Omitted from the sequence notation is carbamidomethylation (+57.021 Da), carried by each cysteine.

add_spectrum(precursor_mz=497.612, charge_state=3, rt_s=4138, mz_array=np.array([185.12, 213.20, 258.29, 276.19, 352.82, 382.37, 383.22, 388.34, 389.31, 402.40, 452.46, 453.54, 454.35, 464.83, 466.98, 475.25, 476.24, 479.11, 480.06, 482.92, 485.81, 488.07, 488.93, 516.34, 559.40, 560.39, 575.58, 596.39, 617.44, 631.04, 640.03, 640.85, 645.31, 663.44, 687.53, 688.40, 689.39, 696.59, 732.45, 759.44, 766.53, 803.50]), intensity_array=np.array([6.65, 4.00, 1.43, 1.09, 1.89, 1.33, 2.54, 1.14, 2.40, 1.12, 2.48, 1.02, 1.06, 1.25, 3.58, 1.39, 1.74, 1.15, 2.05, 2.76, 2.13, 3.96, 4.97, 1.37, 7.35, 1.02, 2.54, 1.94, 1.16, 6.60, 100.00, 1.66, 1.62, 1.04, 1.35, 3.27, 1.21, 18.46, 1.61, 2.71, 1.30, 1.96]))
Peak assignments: y3 = 389.31; y5 = 559.40; y6 = 688.40; y7 = 759.44; y10++ = 575.58; y11++ = 640.03; y12++ = 696.59; b2 = 213.20; b8++ = 466.98; y11-H2O++ = 631.04; a2 = 185.12; y5 isotope = 560.39; y6 isotope = 689.39
Candidate peptides:
#1 VIERFSAEGIIEK [very strong]
Modifications: none; Monoisotopic mass: 1489.8140 Da; Cleavages seen: 7 of 12; From protein: Heme-degrading monooxygenase HmoA (hmoA, O31534); Position in protein: 18-30; Species: Bacillus subtilis; Order not shown by the fragments: R4-S6, G9-I10, I11-K13

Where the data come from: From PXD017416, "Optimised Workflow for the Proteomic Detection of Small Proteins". The analysed material came from Bacillus subtilis subsp. subtilis str. 168. Peptides were generated by digestion with trypsin. Fragmented by CID. Fragment m/z values are accurate only to about 0.5.